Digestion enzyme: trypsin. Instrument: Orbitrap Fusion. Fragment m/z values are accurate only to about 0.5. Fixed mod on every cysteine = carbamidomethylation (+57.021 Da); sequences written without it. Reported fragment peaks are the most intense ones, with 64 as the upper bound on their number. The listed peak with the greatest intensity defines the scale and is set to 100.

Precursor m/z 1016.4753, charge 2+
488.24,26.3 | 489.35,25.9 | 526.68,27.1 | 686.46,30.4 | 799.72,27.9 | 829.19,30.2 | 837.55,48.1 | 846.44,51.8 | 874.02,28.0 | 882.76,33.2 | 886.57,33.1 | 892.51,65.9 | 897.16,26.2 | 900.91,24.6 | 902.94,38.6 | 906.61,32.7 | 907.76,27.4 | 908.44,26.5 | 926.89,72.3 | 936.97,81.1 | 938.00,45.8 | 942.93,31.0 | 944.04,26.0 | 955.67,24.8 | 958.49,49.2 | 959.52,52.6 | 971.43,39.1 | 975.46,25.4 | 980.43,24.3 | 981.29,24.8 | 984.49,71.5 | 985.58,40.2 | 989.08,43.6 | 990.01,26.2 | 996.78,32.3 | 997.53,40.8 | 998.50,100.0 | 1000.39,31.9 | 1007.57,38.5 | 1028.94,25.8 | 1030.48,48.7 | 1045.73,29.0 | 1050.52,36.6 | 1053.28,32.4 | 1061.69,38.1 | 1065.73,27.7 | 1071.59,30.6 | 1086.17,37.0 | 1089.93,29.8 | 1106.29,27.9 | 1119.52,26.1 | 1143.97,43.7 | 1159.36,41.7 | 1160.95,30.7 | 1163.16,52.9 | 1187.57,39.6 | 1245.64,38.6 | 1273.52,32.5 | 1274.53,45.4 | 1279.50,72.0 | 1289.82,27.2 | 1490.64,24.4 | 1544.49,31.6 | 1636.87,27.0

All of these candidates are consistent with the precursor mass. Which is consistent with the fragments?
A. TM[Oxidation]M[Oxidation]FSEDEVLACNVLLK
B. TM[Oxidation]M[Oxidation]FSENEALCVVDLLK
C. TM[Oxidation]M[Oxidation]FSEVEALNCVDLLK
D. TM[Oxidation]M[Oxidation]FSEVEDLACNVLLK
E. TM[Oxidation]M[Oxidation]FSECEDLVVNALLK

B, peptide TM[Oxidation]M[Oxidation]FSENEALCVVDLLK.

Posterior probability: 99%
Marked peaks: 488.24 = y4, 686.46 = y6, 846.44 = y7, 892.51 = y15++, 959.52 = y8, 1007.57 = p-H2O++, 1030.48 = y9, 1159.36 = y10, 1273.52 = y11, 1544.49 = b13, 1636.87 = y14